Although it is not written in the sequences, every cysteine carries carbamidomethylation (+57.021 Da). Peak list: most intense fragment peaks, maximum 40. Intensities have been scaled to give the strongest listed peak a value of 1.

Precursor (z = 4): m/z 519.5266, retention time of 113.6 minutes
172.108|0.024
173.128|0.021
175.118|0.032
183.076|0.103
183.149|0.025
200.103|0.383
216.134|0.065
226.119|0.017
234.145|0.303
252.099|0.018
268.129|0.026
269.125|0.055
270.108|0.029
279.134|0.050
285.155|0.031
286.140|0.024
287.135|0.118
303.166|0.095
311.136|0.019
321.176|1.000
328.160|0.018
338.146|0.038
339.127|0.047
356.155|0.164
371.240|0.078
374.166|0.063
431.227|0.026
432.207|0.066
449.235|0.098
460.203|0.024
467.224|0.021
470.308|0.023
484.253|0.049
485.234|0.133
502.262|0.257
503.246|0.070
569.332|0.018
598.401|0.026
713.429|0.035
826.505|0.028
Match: DGDM(+15.99)KPLFETVLDKVPVR
Match confidence: 0.90
Modified residues: oxidation on M4 | Formula: C92H151N23O29S | Calculated mass: 2074.0769 Da | Mass error: +0.2 ppm | Share of listed intensity explained: 6% | Taxon: Cupriavidus metallidurans
Fragment assignments: 175.118: y1; 371.240: y3; 470.308: y4; 569.332: y10-H2O 2+; 598.401: y5; 713.429: y6; 826.505: y7

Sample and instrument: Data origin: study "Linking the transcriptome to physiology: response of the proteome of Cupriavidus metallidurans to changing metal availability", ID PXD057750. The sample was obtained from Cupriavidus metallidurans CH34. Conditions of this sample: medium: Tris-buffered mineral salt medium with sodium gluconate. The enzyme used for digestion was trypsin. Instrument = Orbitrap Exploris 480; fragmentation = HCD.